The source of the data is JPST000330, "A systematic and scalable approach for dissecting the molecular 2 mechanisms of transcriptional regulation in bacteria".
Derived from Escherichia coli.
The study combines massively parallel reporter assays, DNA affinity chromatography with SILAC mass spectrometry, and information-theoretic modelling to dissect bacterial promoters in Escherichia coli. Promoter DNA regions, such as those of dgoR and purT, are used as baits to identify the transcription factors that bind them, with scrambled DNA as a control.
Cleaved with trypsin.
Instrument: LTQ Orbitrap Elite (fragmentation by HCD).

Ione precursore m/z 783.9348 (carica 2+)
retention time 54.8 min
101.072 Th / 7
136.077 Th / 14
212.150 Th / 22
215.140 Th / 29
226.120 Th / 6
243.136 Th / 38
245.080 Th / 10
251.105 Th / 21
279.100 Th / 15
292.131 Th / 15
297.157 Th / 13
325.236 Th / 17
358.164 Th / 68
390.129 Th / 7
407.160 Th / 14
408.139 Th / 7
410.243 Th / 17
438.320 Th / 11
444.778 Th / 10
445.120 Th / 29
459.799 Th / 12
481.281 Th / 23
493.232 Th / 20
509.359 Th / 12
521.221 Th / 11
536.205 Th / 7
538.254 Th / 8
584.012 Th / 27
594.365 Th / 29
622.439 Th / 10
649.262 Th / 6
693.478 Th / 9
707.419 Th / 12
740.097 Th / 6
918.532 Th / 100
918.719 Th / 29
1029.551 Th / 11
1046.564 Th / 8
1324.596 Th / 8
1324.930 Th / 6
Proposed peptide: IEDYQPQALAILGK[+8.0142] 0.99
PTMs: a heavy SILAC label on K14 | Formula: C65[13C]6H115N15[15N]2O22 | Error: +0.4 ppm | Explained intensity: 55% | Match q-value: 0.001 | Source protein: G/U mismatch-specific DNA glycosylase (mug, Q8XAN4) | Residues: 96-109 | Protein's organism: Escherichia coli | Residues whose order the peaks leave open: I1-E2, P6-Q7, G13-K14
Peak annotations: 212.150 y2 +GK[+8.0142] | 325.236 y3 +L | 438.320 y4 +I | 509.359 y5 +A | 622.439 y6 +L | 693.478 y7 +A | 459.799 y9^2 +PQ | 243.136 b2 +IE | 358.164 b3 +D | 521.221 b4 +Y | 215.140 a2 | 493.232 a4 | 297.157 PQA internal | 390.129 EDY-H2O internal | 407.160 DYQ internal | 408.139 EDY internal | 410.243 PQAL internal | 481.281 PQALA internal | 536.205 EDYQ internal | 594.365 PQALAI internal | 101.072 imm(Q) | 136.077 imm(Y)